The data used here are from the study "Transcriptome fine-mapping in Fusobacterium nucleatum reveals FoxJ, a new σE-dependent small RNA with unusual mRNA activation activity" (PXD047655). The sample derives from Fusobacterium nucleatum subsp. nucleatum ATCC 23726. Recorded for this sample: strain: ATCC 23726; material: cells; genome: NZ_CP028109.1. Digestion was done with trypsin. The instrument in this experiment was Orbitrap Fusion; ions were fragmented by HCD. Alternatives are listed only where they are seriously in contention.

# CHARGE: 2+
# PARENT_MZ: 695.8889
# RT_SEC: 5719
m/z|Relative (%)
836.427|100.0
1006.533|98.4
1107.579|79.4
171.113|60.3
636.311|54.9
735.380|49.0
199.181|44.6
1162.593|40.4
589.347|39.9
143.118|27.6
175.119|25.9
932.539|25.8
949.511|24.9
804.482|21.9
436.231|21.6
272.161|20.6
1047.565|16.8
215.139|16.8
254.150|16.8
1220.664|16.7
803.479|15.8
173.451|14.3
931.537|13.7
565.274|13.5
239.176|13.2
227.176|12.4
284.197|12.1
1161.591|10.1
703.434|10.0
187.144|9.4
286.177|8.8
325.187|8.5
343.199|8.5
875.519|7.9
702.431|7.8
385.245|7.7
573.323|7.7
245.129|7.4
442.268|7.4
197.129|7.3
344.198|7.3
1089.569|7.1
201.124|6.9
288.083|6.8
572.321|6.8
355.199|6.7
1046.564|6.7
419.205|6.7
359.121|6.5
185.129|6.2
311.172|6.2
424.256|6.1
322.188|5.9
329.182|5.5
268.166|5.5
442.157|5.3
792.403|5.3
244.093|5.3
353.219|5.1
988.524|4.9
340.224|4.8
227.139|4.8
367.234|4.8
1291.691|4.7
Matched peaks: a2 = 143.118, b2 = 171.113, y1 = 175.119, AL internal = 185.129, LT-CO internal = 187.144, LT-H2O internal = 197.129, TV internal = 201.124, LT internal = 215.139, EN internal = 244.093, LTG-H2O internal = 254.150, ALT-H2O internal = 268.166, LTG internal = 272.161, b3 = 284.197, ALT internal = 286.177, y2 = 322.188, ALTG internal = 343.199, b4-H2O = 367.234, b4 = 385.245, y3-NH3 = 419.205, b5-H2O = 424.256, y3 = 436.231, b5 = 442.268, y4 = 565.274, y5 = 636.311, y6 = 735.380, y7 = 836.427, y8 = 949.511, y9-H2O = 988.524, y9 = 1006.533, y10-H2O = 1089.569, y10 = 1107.579, y11 = 1220.664, y12 = 1291.691
Putative IDs:
1. VALTGLTVAENFR, 0.99
Elemental formula: C62H103N17O19
Mass error: +1.2 ppm
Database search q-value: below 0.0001
Protein match: ATP synthase subunit beta (atpD, Q8RGE2)
Protein positions: 219-231
Measured neutral mass: 1389.763 Da
Order taken from the database: none
Likely interfering peptide: LLDDGATIPFVAR/2 at m/z 694.38, with b2 = 227.176, y5 = 589.347, y6 = 702.431, y7 = 803.479, y9 = 931.537, y10 = 1046.564, y11 = 1161.591